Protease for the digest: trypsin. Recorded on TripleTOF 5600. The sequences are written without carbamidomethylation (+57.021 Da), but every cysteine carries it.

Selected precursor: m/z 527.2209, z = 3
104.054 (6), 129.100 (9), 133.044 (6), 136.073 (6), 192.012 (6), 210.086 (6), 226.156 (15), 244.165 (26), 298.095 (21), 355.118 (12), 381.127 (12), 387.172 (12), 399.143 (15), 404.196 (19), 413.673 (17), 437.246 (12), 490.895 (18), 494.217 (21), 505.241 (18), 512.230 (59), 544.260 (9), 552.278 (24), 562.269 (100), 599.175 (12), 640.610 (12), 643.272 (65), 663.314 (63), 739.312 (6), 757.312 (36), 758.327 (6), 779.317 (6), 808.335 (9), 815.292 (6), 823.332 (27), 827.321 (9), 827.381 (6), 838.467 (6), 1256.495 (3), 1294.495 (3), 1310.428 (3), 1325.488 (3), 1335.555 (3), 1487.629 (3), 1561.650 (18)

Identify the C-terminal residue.
K = lysine.

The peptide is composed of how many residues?
13 residues long.

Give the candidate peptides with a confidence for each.
  CHTIMNCTGTCPK (confidence 0.99)

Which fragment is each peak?
y5 (562.269), b5 (643.272), y6 (663.314), b4 (512.230), b6 (757.312), y7 (823.332), y2 (244.165), b4-H2O (494.217), b2 (298.095), y3 (404.196), y4 (505.241), y2-H2O (226.156), b3 (399.143), b3-H2O (381.127), y3-NH3 (387.172), y5-H2O (544.260), immonium M (104.054), a1 (133.044), b6-H2O (739.312)

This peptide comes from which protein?
Succinate dehydrogenase [ubiquinone] iron-sulfur subunit, mitochondrial (SDHB, Q007T0), residues 243 to 255; it is shared, with other genes numbering 9.